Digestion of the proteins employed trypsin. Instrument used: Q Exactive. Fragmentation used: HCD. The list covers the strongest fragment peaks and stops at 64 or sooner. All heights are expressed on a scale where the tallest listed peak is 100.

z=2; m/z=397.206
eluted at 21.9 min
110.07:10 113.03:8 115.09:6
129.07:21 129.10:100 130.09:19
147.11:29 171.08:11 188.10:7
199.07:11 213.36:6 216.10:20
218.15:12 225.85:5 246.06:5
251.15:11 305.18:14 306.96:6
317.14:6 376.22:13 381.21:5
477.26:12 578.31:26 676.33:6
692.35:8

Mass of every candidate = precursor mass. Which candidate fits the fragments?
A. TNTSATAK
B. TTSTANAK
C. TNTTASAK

Chosen: C (TNTTASAK). Matched fragment ions of the b and y series: 7 for A, 3 for B and 9 for C.

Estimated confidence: 99%
Matched peaks:
| m/z | ion |
|---|---|
| 147.11 | y1 |
| 218.15 | y2 |
| 305.18 | y3 |
| 376.22 | y4 |
| 477.26 | y5 |
| 578.31 | y6 |
| 692.35 | y7 |
| 216.10 | b2 |
| 317.14 | b3 |
| 129.10 | y1-H2O |
| 130.09 | y1-NH3 |
| 199.07 | b2-NH3 |
| 188.10 | a2 |